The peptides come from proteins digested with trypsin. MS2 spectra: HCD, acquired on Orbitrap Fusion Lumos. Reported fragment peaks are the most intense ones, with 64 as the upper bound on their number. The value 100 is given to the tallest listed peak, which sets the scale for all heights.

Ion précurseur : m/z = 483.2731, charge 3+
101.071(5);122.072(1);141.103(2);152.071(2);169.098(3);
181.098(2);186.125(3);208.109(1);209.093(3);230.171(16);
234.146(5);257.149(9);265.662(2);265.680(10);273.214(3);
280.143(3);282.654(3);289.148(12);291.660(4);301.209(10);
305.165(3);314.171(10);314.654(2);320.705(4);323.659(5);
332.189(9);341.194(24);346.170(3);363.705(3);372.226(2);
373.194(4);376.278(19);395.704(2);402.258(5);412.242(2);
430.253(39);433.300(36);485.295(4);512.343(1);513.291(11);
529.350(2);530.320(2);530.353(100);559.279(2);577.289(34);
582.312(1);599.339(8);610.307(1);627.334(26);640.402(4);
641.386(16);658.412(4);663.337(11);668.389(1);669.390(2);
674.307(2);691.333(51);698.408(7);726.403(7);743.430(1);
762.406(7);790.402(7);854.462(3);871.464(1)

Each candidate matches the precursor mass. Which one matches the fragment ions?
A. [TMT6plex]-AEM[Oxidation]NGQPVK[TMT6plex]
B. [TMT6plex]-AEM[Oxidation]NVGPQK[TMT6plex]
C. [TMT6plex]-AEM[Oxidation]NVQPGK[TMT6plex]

C fits best. Per candidate, the matched b and y ions number 5 for A, 7 for B and 10 for C.

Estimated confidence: 0.99
Peak assignments:
530.353  y3
691.333  b4
430.253  b2
433.300  y2
577.289  b3
627.334  b4-CH4SO
376.278  y1
641.386  y4-NH3
230.171  intact tag
663.337  a4
513.291  b3-CH4SO
301.209  b1
265.680  y3(2+)
762.406  a5
790.402  b5
726.403  b5-CH4SO
402.258  a2
101.071  Imm-Q
640.402  y4-H2O
658.412  y4
273.214  a1
854.462  b6-CH4SO
412.242  b2-H2O
559.279  b3-H2O
674.307  b4-NH3
512.343  y3-H2O